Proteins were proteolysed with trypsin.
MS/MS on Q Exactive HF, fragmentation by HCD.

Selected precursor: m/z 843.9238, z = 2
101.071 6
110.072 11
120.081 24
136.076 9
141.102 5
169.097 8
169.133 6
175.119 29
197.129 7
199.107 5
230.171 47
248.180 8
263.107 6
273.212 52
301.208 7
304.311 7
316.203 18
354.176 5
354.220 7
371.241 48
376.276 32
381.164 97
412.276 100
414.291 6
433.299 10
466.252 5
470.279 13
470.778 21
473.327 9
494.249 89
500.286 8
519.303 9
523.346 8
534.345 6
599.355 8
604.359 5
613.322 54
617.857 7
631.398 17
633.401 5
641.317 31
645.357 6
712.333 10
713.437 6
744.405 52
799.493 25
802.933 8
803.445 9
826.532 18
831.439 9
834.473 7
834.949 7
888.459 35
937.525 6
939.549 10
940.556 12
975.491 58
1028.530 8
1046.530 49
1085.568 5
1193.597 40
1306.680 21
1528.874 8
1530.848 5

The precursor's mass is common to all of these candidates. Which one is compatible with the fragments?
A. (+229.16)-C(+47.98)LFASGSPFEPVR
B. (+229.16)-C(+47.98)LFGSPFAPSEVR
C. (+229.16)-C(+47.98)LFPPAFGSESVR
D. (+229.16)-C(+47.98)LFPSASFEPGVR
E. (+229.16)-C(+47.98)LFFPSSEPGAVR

Candidate A. Ion matches (b and y): 13 for A, 7 for B, 7 for C, 7 for D and 7 for E.

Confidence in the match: 90%
Peak annotations: 175.119 = y1; 371.241 = y3; 500.286 = y4; 744.405 = y6; 831.439 = y7; 888.459 = y8; 975.491 = y9; 1046.530 = y10; 1193.597 = y11; 1306.680 = y12; 381.164 = b1; 494.249 = b2; 641.317 = b3; 466.252 = a2; 613.322 = a3; 169.133 = int(PV-CO); 197.129 = int(PV); 120.081 = immonium F; 230.171 = cleaved tag